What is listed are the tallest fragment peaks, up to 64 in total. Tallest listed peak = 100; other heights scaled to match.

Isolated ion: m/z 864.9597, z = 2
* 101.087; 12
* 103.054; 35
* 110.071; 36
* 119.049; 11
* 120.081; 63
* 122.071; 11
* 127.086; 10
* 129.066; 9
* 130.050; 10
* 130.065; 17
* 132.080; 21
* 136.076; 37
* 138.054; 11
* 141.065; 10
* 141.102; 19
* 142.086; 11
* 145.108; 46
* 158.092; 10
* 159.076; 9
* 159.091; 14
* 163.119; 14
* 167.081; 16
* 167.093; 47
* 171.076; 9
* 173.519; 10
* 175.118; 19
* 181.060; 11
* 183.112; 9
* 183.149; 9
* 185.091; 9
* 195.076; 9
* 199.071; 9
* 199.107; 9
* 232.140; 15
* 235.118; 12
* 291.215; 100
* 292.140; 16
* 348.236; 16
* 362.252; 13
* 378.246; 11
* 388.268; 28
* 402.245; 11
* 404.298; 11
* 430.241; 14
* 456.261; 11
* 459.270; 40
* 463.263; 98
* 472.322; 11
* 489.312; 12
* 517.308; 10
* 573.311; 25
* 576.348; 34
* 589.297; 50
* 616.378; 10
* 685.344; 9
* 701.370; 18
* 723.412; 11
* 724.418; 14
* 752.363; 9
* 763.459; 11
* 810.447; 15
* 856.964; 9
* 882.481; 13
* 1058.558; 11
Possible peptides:
* [iTRAQ4plex]-SLNNQFASFID[Carbamidomethyl]K[iTRAQ4plex]: 90%
Chemical formula: C72[13C]6H121N19[15N]2O23
Precursor mass error: -2.2 ppm
Share of listed intensity explained: 37%
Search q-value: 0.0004
From protein: Keratin, type II cytoskeletal 1 (KRT1, P04264)
Protein positions: 186-197
Protein's organism: Homo sapiens
Measured neutral mass: 1727.905 Da
Residues whose order the peaks leave open: L2-N3, F6-A7
Fragment matches:
ion	m/z
immonium F	120.081
whole tag	145.108
b1	232.140
y1	291.215
b3	459.270
y2	463.263
b4	573.311
y3	576.348
b5	701.370
y4	723.412
y5	810.447

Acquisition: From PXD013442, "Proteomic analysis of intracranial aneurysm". The sample material stems from Homo sapiens. The digesting enzyme was trypsin. Acquired on LTQ Orbitrap with HCD.